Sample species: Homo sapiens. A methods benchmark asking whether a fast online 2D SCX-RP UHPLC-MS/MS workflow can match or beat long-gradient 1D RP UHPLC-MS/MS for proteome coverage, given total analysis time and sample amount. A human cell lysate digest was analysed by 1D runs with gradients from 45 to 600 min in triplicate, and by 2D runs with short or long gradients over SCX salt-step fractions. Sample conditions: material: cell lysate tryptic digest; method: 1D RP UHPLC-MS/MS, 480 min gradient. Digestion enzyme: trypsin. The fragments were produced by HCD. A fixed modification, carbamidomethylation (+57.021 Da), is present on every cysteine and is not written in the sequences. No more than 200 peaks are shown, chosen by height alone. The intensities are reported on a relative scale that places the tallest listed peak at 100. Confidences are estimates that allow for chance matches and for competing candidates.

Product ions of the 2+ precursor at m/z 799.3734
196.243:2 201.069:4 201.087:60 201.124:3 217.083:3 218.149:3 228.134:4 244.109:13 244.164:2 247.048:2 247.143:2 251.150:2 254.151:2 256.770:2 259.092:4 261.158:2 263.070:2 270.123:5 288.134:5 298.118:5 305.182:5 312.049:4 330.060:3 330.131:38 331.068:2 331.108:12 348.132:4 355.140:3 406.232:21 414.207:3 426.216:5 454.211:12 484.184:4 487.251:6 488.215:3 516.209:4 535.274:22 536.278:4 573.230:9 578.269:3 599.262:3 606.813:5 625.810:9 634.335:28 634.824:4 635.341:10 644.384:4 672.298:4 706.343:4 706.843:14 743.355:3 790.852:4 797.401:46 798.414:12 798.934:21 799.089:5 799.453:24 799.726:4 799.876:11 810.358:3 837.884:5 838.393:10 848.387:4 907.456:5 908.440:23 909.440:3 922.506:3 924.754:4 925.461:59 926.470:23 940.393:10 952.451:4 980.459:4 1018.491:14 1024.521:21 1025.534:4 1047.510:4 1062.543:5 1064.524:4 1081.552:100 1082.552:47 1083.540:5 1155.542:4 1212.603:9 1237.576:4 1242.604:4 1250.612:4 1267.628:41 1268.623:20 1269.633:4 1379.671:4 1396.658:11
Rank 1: AEEWGVQYVETSAK at M+1 [90%]
Formula: C71H105N17O25
Backbone bonds with an ion: 11 of 13
Observed mass: 1596.732 Da (M+1 peak)
Peak identities:
  201.09 b2+
  201.12 y2-NH3+
  218.15 y2+
  228.13 int. VQ
  244.11 int. WG
  259.09 int. EE
  305.18 y3+
  330.13 b3+
  406.23 y4+
  488.22 a4+
  516.21 b4+
  535.27 y5+
  536.28 y5+ M+1
  573.23 b5+
  625.81 y11-NH3++
  634.34 y6+
  635.34 y6+ M+1
  672.30 b6+
  797.40 y7+
  907.46 y8-H2O+
  908.44 y8-NH3+
  909.44 y8-NH3+ M+1
  925.46 y8+
  926.47 y8+ M+1
  1024.52 y9+
  1064.52 y10-NH3+
  1081.55 y10+
  1082.55 y10+ M+1
  1250.61 y11-NH3+
  1267.63 y11+
  1268.62 y11+ M+1
  1269.63 y11+ M+2
  1396.66 y12+